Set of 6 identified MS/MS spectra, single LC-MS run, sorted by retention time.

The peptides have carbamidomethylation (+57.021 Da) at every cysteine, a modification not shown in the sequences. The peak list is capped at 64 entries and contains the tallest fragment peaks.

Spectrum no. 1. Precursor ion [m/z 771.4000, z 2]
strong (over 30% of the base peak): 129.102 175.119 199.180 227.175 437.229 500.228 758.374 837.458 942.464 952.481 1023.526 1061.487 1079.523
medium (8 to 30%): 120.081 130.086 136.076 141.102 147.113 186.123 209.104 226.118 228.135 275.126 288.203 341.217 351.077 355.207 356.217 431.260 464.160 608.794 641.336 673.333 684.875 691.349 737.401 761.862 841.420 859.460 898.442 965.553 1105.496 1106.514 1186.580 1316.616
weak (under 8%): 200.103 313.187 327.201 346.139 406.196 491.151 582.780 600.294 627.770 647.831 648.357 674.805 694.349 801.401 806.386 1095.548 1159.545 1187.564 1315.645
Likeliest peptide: LLQ(deam)YADPVSAQHAK
Confidence: firm, 99%
Calculated monoisotopic mass: 1540.7886 Da
Precursor error: -2.0 ppm
Protein's organism: Homo sapiens
Stretches of unproven order: P7-V8, S9-Q11, H12-A13
Ions assigned:
837.458 → y8
199.180 → a2
227.175 → b2
1023.526 → y10
952.481 → y9
129.102 → y1-H2O
641.336 → y6
356.217 → b3
1186.580 → y11
147.113 → y1
136.076 → Imm-Y
355.207 → y3
130.086 → y1-NH3
406.196 → int. LQ(deam)Y

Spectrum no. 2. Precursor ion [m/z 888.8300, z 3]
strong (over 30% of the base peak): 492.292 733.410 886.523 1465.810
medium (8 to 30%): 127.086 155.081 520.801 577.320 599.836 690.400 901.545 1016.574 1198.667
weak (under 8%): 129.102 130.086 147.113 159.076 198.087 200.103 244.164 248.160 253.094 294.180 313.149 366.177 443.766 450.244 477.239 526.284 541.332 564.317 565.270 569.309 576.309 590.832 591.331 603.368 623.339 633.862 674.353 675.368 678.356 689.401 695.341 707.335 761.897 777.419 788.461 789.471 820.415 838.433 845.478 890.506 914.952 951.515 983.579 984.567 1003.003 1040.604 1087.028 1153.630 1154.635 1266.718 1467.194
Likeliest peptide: (ac)-KALRDAKMDKAKIHDIVLVGGSTR
Confidence: good, 85%
Calculated monoisotopic mass: 2663.4905 Da
Precursor error: -8.4 ppm
Protein's organism: Homo sapiens
Stretches of unproven order: K1-K12, G20-R24
Ions assigned:
901.545 → y9
1016.574 → y10
577.320 → y11²⁺
689.401 → y7
591.331 → b10-H2O²⁺
788.461 → y8
477.239 → y5
576.309 → y6
1154.635 → y11 iso1
1153.630 → y11
1266.718 → y12
633.862 → y12²⁺

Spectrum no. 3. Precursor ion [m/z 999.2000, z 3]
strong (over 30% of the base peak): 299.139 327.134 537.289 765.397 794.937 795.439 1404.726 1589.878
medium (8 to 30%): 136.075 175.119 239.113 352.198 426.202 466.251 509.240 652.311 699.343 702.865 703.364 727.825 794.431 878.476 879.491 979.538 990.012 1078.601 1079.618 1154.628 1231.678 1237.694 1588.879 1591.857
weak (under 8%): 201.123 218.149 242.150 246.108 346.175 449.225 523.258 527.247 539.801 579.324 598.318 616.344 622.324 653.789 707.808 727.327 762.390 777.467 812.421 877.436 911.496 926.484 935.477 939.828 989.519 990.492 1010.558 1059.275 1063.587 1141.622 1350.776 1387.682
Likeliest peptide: (ac)-TIDISLWKFETSKYYVTIIDAPGHR
Confidence: good, 90%
Calculated monoisotopic mass: 2994.5491 Da
Precursor error: +9.7 ppm
Stretches of unproven order: T1-K13, P22-H24
Ions assigned:
1404.726 → y12
537.289 → y5
765.397 → y7
299.139 → int. YY-CO
327.134 → int. YY
979.538 → y9
652.311 → y6
466.251 → y4
136.075 → Imm-Y
878.476 → y8
703.364 → y12²⁺ iso1
702.865 → y12²⁺
1078.601 → y10
175.119 → y1
990.012 → y17-H2O²⁺
426.202 → int. YYV
990.492 → y17-NH3²⁺
449.225 → y4-NH3
539.801 → y10²⁺
201.123 → int. IS
1387.682 → y12-NH3
527.247 → int. YYVT

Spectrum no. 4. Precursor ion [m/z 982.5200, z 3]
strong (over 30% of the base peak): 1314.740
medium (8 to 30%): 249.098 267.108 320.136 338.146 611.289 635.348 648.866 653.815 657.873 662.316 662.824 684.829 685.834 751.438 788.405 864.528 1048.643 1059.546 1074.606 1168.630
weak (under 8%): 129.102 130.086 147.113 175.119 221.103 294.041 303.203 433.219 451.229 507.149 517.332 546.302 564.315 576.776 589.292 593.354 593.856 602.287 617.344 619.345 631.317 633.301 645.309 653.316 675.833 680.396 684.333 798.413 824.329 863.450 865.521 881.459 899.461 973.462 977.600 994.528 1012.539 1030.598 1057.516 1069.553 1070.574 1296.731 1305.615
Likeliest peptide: GVGEFEAGISKNGQTREHALLAYTLGVK
Confidence: good, 90%
Calculated monoisotopic mass: 2944.5407 Da
Precursor error: -0.8 ppm
Stretches of unproven order: G1-R16, T24-L25, G26-V27
Ions assigned:
1314.740 → y12
267.108 → int. EH
657.873 → y12²⁺
1048.643 → y10
864.528 → y8
249.098 → int. EH-H2O
338.146 → int. EHA
751.438 → y7
648.866 → y12-H2O²⁺
320.136 → int. EHA-H2O
680.396 → y6
451.229 → int. EHAL
147.113 → y1
977.600 → y9
1296.731 → y12-H2O
303.203 → y3
517.332 → y5
1057.516 → b11-H2O
130.086 → y1-NH3
129.102 → a2
593.354 → y11²⁺

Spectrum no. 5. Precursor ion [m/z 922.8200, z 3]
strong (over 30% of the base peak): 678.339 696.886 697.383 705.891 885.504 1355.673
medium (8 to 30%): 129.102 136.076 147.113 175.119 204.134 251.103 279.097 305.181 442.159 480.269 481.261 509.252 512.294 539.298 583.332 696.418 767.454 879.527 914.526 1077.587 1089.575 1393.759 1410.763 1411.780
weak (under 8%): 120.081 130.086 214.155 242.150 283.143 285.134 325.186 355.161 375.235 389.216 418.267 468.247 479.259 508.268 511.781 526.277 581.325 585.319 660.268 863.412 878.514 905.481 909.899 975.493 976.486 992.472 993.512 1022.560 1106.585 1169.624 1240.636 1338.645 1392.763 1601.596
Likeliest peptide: (carb)-VIDEIRNGPYRQLFHPEQLITGK
Confidence: good, 90%
Calculated monoisotopic mass: 2765.4613 Da
Precursor error: -8.4 ppm
Protein's organism: Homo sapiens
Stretches of unproven order: V1-I5, R6-R11, Q12-L13, P16-L19
Ions assigned:
697.383 → y12-NH3²⁺
705.891 → y12²⁺
696.886 → y12-H2O²⁺
885.504 → y8
1410.763 → y12
1393.759 → y12-NH3
136.076 → Imm-Y
305.181 → y3
204.134 → y2
1077.587 → y18²⁺
129.102 → y1-H2O
147.113 → y1
1022.560 → y9
242.150 → int. QL
1169.624 → y10
585.319 → y10²⁺
526.277 → int. QLFH
511.781 → y9²⁺
130.086 → y1-NH3
1392.763 → y12-H2O
120.081 → Imm-F
905.481 → y15-NH3²⁺
214.155 → int. QL-CO
355.161 → int. PEQ
418.267 → y4
389.216 → int. QLF
468.247 → int. PEQL
285.134 → int. FH
581.325 → int. PEQLI

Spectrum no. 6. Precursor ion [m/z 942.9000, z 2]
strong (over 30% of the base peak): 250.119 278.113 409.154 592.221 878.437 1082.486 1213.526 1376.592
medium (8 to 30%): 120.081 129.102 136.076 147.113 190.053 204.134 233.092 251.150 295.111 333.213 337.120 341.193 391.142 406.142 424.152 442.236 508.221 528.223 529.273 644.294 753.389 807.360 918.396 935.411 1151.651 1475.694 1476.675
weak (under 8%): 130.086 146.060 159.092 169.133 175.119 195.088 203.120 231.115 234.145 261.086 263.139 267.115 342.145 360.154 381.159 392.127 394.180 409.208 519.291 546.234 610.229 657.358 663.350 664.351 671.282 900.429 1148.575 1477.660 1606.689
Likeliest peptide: NYMVYMFQYDSTHGK at M+1
Confidence: good, 90%
Calculated monoisotopic mass: 1882.8018 Da
Protein's organism: Homo sapiens
Stretches of unproven order: N1-Y2
Ions assigned:
409.154 → b3
278.113 → b2
250.119 → a2
1376.592 → y11
1082.486 → y9
1213.526 → y10
807.360 → y7
136.076 → Imm-Y
529.273 → y5
341.193 → y3
508.221 → b4
644.294 → y6
935.411 → y8
129.102 → y1-H2O
918.396 → y8-NH3
204.134 → y2
147.113 → y1
120.081 → Imm-F
295.111 → int. YM
442.236 → y4
391.142 → b3-H2O
392.127 → b3-NH3
203.120 → int. MV-CO
231.115 → int. MV
394.180 → int. YMV
381.159 → a3
130.086 → y1-NH3
1606.689 → y13
671.282 → b5
267.115 → int. YM-CO
261.086 → b2-NH3
195.088 → int. HG
263.139 → int. VY

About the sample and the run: organism=Homo sapiens. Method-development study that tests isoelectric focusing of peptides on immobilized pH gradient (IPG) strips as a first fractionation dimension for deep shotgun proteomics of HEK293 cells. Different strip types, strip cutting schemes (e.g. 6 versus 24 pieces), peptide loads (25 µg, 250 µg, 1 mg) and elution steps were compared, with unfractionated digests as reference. Conditions of this sample: run type: fraction series; strain: HEK293; material: cells; dose: 250 µg peptide; fraction: 06. For these spectra the fragmentation method was HCD.